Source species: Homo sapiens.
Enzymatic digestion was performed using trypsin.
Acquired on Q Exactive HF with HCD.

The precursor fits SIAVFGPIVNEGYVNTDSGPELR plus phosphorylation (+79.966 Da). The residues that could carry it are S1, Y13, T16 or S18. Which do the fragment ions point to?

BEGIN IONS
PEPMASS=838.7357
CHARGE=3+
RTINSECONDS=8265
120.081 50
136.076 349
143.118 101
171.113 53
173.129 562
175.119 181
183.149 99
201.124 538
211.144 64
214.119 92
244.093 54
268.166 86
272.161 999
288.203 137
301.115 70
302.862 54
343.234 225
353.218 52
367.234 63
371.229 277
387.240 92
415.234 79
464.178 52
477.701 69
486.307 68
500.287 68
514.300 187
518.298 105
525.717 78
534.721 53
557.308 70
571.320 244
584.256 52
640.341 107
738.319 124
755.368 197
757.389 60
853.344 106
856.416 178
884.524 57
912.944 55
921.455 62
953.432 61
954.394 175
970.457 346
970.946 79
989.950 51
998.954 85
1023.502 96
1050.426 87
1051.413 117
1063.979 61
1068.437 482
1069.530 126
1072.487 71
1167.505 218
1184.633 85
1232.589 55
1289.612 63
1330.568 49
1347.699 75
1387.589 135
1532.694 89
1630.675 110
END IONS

y6 at 738.319 and y7 at 853.344 can be explained by S18 but not by T16. Putting the modification on S18 matches y8 at 954.394, y9 at 1068.437 and y10 at 1167.505; putting it on Y13 does not. Judged by b2 at 201.124, b3 at 272.161 and y9 at 1068.437, the fit is to S18 and not to S1. The site turns out to be S18: SIAVFGPIVNEGYVNTDS[Phospho]GPELR.

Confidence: very strong, 99%
Ion assignments:
mz,ion
120.081,F immonium
136.076,Y immonium
143.118,AV-28 internal
171.113,AV internal
173.129,a2
175.119,y1
183.149,PI-28 internal
201.124,b2
211.144,PI internal
214.119,VN internal
244.093,NE internal
268.166,GPI internal
272.161,b3
288.203,y2
301.115,NEG internal
343.234,a4
353.218,b4-18
367.234,GPIV internal
371.229,b4
415.234,FGPI internal
464.178,NEGY internal
477.701,y8^2+
500.287,b5-18
514.300,y4
518.298,b5
525.717,y9-18^2+
534.721,y9^2+
557.308,b6-18
571.320,y5
584.256,y10^2+
640.341,y6-98
738.319,y6
755.368,y7-98
853.344,y7
856.416,y8-98
884.524,b9
921.455,y17-98^2+
954.394,y8
989.950,y18-18^2+
998.954,y18^2+
1023.502,y19-98^2+
1050.426,y9-18
1051.413,y9-17
1063.979,y19-17^2+
1068.437,y9
1069.530,y10-98
1072.487,y19^2+
1167.505,y10
1184.633,b12
1232.589,y11-98
1289.612,y12-98
1330.568,y11
1347.699,b13
1387.589,y12
1532.694,y14-98
1630.675,y14